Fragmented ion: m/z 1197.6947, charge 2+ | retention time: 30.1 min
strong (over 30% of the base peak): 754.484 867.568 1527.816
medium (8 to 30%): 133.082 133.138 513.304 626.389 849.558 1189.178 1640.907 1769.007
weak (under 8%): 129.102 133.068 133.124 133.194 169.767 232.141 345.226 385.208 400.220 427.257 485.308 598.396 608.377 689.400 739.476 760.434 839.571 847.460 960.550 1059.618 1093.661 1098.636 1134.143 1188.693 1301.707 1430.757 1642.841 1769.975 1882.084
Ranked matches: {"KAAELLKIPENQVLSASTGVIGR": "very high"}
Mods: none
Calculated monoisotopic mass: 2393.3642 Da
Cleavages seen: 14 of 22
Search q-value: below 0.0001
From protein: Glutamate N-acetyltransferase (argJ, P62065)
Taxon: Methanococcus maripaludis
Observed mass: 2393.375 Da
Residues whose order the peaks leave open: K1-E4, N11-Q12, S17-V20, G22-R23
Fragment ions: 232.141 -> y(2), 345.226 -> y(3), 385.208 -> int AAEL, 400.220 -> b(4), 427.257 -> int AELL, 485.308 -> a(5), 513.304 -> b(5), 598.396 -> a(6), 608.377 -> b(6)-H2O, 626.389 -> b(6), 689.400 -> y(7), 754.484 -> b(7), 760.434 -> y(8), 839.571 -> a(8), 847.460 -> y(9), 849.558 -> b(8)-H2O, 867.568 -> b(8), 960.550 -> y(10), 1059.618 -> y(11), 1093.661 -> b(10), 1188.693 -> precursor-H2O++, 1189.178 -> precursor-NH3++, 1430.757 -> y(14), 1527.816 -> y(15), 1640.907 -> y(16), 1769.007 -> y(17), 1882.084 -> y(18)

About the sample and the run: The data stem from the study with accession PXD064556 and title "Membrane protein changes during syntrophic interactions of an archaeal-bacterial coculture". The study's record names Nitratidesulfovibrio vulgaris str. Hildenborough and Methanococcus maripaludis S2. Protease for the digest: trypsin. The spectra come from Orbitrap Exploris 480, and fragmentation was by HCD.